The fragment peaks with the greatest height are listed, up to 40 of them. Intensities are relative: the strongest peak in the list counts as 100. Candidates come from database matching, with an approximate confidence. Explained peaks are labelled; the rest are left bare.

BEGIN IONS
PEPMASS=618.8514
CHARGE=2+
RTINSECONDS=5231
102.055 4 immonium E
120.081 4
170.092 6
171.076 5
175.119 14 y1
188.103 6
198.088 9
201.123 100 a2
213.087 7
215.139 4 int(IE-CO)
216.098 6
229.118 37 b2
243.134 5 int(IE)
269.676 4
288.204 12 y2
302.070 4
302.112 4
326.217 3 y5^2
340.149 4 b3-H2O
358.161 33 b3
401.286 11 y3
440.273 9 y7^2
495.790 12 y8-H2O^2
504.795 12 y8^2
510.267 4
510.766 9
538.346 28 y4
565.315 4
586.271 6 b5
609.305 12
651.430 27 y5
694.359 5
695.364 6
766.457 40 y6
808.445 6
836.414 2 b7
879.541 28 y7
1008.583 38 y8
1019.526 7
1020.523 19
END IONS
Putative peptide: DIELDIHIIR (99%)
PTMs: none
Chemical formula: C55H93N15O17
Theoretical neutral mass: 1235.6874 Da
Explained intensity: 77%
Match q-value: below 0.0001
Organism: Arabidopsis thaliana
Measured neutral mass: 1235.688 Da
Order taken from the database: D1-I2

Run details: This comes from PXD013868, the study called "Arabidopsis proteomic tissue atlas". Organism(s): Arabidopsis thaliana. Experimental condition: strain: Columbia-0; genotype: wild type. Proteolytic enzyme: trypsin. Instrument: Q Exactive HF (fragmentation by HCD).